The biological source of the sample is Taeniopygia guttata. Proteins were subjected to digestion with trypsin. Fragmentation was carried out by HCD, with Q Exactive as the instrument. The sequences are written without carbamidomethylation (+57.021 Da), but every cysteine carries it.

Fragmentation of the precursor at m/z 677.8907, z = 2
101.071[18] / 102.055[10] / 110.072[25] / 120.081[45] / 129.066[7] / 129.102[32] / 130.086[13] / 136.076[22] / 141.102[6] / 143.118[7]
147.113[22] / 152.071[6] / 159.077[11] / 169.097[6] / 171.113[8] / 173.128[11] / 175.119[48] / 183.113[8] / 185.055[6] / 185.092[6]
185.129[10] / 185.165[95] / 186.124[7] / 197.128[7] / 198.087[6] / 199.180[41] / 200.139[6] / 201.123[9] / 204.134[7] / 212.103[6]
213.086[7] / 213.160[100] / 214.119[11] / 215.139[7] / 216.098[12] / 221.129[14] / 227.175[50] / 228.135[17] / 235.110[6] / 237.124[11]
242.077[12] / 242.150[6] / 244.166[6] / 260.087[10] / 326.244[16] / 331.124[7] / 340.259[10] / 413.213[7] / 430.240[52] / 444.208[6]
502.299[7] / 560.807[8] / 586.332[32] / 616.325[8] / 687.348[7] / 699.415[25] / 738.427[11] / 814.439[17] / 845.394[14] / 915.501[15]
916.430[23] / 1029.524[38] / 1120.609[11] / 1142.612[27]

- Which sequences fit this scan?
  * LVLNTDLGVPSAR, secure

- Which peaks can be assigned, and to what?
  175.119 y1 | 430.240 y4 | 586.332 y6 | 699.415 y7 | 814.439 y8 | 1029.524 y10 | 1142.612 y11 | 213.160 b2 | 326.244 b3 | 413.213 y4-NH3 | 185.165 a2 | 143.118 internal-LG-CO | 159.077 internal-SA | 171.113 internal-LG | 185.092 internal-PS | 197.128 internal-VP | 198.087 internal-NT-H2O | 200.139 internal-LN-CO | 216.098 internal-NT | 228.135 internal-LN | 331.124 internal-NTD | 444.208 internal-LNTD

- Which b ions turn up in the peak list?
  b2 and b3.

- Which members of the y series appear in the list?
  y1, y4, y6, y7, y8, y10 and y11.

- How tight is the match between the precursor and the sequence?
  Using the theoretical m/z of 677.8881, one obtains an error of +3.9 ppm.